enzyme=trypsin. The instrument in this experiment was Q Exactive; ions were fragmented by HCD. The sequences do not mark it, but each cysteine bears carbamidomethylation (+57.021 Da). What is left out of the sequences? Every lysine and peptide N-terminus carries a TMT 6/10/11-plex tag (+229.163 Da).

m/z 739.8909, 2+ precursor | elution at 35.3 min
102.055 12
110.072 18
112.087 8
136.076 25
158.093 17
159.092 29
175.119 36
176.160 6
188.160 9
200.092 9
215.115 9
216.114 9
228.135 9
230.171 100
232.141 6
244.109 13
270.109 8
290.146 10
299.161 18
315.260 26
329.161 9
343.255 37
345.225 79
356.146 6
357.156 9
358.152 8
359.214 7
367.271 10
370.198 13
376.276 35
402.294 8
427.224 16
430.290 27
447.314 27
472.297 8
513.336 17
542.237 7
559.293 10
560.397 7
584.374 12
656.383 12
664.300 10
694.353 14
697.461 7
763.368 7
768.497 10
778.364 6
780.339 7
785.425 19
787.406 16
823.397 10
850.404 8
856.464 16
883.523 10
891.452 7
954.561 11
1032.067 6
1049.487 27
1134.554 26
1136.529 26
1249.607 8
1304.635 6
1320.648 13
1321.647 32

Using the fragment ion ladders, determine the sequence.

With m/z 739.8909 and charge 2+, the precursor has a neutral mass of 1477.767 Da.

The y ions, taken from the C-terminus, build up from water plus a proton (19.018):
y1 175.119: +156.101 = R
y2 232.141: +57.022 = G
y3 345.225: +113.084 = L/I
y 694.353: +349.128 = a mass that would fit W + Y
y 823.397: +129.044 = E
y 1049.487: +226.090 = a mass that would fit E + P
y 1136.529: +87.042 = S
What is left from the last y ion to MH+: 342.25 = L/I with the terminal +229.16

From the N-terminus, the b series, with one proton (1.007) as its origin:
b1 343.255: +342.248 = L/I with the terminal +229.16
b2 430.290: +87.035 = S
b4 656.383: +226.093 = a mass that would fit E + P
b5 785.425: +129.042 = E
b6 856.464: +71.039 = A
b8 1134.554: +278.090 = a mass that would fit D + Y, or F + M, or M + M(+15.99)
From the last b ion to the whole peptide (MH+, less water): 326.21 = residues left unassigned

These steps get as far as LS{226.093}EA{278.090}LGR, leaving the gaps open. I and L are not distinguished.

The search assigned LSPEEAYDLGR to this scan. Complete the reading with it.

226.093 Da is PE, whose residues add up to 226.095.
278.090 Da is YD, whose residues add up to 278.090.
Whole peptide: calculated 1477.762 Da, measured 1477.767.

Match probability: 99%
Fragment annotation: 175.119: y1, 232.141: y2, 345.225: y3, 694.353: y6, 823.397: y7, 1049.487: y9, 1136.529: y10, 343.255: b1, 430.290: b2, 656.383: b4, 785.425: b5, 856.464: b6, 1134.554: b8, 158.093: y1-NH3, 215.115: y2-NH3, 315.260: a1, 402.294: a2, 356.146: internal PEE, 102.055: imm E, 112.087: imm R-NH3, 136.076: imm Y, 230.171: whole tag